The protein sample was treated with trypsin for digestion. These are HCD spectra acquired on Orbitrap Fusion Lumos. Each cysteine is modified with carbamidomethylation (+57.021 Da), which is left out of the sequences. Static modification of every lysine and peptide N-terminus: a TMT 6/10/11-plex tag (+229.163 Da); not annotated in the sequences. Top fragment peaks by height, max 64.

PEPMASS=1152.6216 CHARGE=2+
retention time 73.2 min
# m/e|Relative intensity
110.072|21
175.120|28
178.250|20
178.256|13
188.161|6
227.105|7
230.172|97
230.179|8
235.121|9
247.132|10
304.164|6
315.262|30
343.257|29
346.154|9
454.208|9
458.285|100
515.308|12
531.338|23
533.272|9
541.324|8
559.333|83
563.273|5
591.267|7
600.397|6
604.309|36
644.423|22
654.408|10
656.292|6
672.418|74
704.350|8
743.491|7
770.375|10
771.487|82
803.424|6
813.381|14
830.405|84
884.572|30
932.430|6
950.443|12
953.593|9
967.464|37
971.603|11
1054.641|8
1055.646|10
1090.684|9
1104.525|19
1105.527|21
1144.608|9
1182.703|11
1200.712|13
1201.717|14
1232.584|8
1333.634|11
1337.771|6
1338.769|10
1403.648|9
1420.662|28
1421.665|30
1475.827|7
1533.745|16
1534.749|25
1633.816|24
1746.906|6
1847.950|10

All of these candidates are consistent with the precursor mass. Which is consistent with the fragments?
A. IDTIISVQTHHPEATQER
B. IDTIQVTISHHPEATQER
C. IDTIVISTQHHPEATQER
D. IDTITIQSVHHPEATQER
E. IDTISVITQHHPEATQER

C, namely IDTIVISTQHHPEATQER. Matched b and y ions stand at 15 for A, 13 for B, 20 for C, 13 for D and 16 for E.

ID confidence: 0.99
Assignments: 458.285 (b2) | 230.172 (tag ion) | 830.405 (y7) | 559.333 (b3) | 771.487 (b5) | 672.418 (b4) | 967.464 (y8) | 604.309 (y5) | 1421.665 (y12+i) | 315.262 (a1) | 884.572 (b6) | 343.257 (b1) | 1420.662 (y12) | 175.120 (y1) | 1534.749 (y13+i) | 531.338 (a3) | 644.423 (a4) | 110.072 (H immonium) | 1105.527 (y9+i) | 1104.525 (y9) | 1533.745 (y13) | 813.381 (y7-NH3) | 1201.717 (b9+i) | 1200.712 (b9) | 950.443 (y8-NH3) | 1333.634 (y11) | 1182.703 (b9-H2O) | 971.603 (b7) | 654.408 (b4-H2O) | 1055.646 (b8-H2O+i) | 1338.769 (b10+i) | 533.272 (y4) | 454.208 (internal STQH) | 235.121 (internal HP) | 1403.648 (y12-NH3) | 953.593 (b7-H2O) | 1232.584 (y10) | 1054.641 (b8-H2O) | 541.324 (b3-H2O) | 227.105 (internal PE) | 743.491 (a5) | 304.164 (y2) | 1337.771 (b10) | 656.292 (internal PEATQE)